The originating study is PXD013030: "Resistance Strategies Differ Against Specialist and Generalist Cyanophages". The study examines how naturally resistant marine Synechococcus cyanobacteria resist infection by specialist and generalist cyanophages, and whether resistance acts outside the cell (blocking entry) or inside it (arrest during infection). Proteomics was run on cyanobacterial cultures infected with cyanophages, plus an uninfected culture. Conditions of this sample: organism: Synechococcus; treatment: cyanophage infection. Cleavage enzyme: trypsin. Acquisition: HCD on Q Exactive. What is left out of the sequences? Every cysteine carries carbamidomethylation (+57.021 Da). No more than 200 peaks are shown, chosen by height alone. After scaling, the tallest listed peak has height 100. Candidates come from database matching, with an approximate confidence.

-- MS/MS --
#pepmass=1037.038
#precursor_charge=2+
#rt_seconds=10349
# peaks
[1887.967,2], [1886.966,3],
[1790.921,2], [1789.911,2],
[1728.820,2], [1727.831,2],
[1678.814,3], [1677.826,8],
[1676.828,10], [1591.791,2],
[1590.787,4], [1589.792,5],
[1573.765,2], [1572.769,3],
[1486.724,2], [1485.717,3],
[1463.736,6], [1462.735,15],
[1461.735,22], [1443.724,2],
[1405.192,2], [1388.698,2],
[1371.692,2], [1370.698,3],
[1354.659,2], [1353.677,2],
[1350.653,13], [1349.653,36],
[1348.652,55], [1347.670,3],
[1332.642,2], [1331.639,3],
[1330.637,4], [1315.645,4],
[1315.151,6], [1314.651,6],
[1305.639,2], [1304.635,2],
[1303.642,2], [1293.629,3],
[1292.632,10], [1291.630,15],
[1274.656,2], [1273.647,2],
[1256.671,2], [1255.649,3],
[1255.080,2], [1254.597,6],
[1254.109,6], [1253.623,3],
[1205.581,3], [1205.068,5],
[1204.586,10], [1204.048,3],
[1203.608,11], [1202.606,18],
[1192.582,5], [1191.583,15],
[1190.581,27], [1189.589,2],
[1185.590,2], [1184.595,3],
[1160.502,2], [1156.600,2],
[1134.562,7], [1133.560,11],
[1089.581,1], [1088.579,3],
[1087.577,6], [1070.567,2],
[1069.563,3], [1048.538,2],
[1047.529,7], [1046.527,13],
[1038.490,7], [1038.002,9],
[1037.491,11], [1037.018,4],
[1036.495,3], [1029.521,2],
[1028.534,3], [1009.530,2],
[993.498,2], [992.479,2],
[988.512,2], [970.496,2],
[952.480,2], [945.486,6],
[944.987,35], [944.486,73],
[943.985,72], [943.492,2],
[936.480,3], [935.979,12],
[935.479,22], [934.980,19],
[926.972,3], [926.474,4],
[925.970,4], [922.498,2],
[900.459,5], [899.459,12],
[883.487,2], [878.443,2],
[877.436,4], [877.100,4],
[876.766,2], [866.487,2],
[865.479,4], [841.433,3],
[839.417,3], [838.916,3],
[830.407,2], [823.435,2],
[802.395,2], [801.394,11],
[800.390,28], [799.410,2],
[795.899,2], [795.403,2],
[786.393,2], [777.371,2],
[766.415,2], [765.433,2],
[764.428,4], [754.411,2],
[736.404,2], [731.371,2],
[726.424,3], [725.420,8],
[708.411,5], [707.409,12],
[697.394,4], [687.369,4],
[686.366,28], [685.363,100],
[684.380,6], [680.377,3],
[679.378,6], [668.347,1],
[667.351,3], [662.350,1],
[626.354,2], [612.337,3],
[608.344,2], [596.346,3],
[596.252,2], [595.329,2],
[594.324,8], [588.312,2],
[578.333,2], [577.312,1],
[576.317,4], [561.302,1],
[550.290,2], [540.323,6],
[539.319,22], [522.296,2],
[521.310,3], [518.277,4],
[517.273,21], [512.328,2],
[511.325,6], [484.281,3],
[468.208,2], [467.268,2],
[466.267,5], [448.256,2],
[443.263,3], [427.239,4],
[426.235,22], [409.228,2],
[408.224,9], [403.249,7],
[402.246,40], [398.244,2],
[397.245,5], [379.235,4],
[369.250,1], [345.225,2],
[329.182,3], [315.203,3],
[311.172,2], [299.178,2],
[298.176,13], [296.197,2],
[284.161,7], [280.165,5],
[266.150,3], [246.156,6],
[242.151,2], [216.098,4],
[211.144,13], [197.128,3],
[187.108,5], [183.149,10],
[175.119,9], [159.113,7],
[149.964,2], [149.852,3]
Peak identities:
- y1, 175.12
- y2, 246.16
- y3, 345.23
- y4, 402.25
- y5, 517.27
- y6, 588.31
- y7, 685.36
- y8, 800.39
- y9, 899.46
- y10, 1046.53
- y11, 1133.56
- y12, 1190.58
- y13, 1291.63
- y14, 1348.65
- y15, 1461.74
- y15^2, 731.37
- y16, 1589.79
- y16^2, 795.40
- y17, 1676.83
- y17^2, 838.92
- y18, 1789.91
- y19, 1886.97
- y19^2, 943.99
- b2, 187.11
- b3, 284.16
- b4, 397.25
- b5, 484.28
- b6, 612.34
- b7, 725.42
- b9, 883.49
- b14, 1388.70
- y14-18, 1330.64
- y15-18, 1443.72
- y16-17, 1572.77
- y16-18^2, 786.39
- y17-17^2, 830.41
- y19-18^2, 934.98
- b3-18, 266.15
- b4-18, 379.24
- b5-18, 466.27
- b6-18, 594.32
- b7-18, 707.41
- b8-18, 764.43
- b9-18, 865.48
- b10-18, 922.50
- b11-18, 1009.53
- b12-18, 1156.60
- b14-18, 1370.70
- a2, 159.11
- a4, 369.25
- int. PL-28, 183.15
- int. VP, 197.13
- int. PL, 211.14
- int. SQ, 216.10
- int. QL, 242.15
- int. PLS-18, 280.17
- int. PLS, 298.18
- int. LSQ-18, 311.17
- int. LSQ, 329.18
- int. PLSQ, 426.24
- int. PLSQL, 539.32
- int. PLS iso1, 299.18
- y4 iso1, 403.25
- int. PLSQ iso1, 427.24
- b5-18 iso1, 467.27
- y5 iso1, 518.28
- int. PLSQL iso1, 540.32
- b6-18 iso1, 595.33
- y7 iso1, 686.37
- y7 iso2, 687.37
- b7-18 iso1, 708.41
- b7 iso1, 726.42
- b8-18 iso1, 765.43
- y16^2 iso1, 795.90
- y8 iso1, 801.39
- y8 iso2, 802.40
- y17^2 iso1, 839.42
- b9-18 iso1, 866.49
- y9 iso1, 900.46
- y19-18^2 iso1, 935.48
- y19-18^2 iso2, 935.98
- y19-18^2 iso3, 936.48
- y19^2 iso1, 944.49
- y19^2 iso2, 944.99
- y19^2 iso3, 945.49
- y10 iso1, 1047.53
- y10 iso2, 1048.54
- y11 iso1, 1134.56
- y12 iso1, 1191.58
- y12 iso2, 1192.58
- y13 iso1, 1292.63
- y13 iso2, 1293.63
- y14-18 iso1, 1331.64
- y14-18 iso2, 1332.64
- y14 iso1, 1349.65
- y14 iso2, 1350.65
- b14-18 iso1, 1371.69
- y15 iso1, 1462.74
- y15 iso2, 1463.74
- y16-17 iso1, 1573.77
- y16 iso1, 1590.79
- y16 iso2, 1591.79
- y17 iso1, 1677.83
- y18 iso1, 1790.92
- y19 iso1, 1887.97
Call: SVPLSQLGTGSFVDPAN(deam)GVAR (secure)
Modifications: deamidation on N17
Intensity explained: 77%
Cleavages seen: 19 of 20
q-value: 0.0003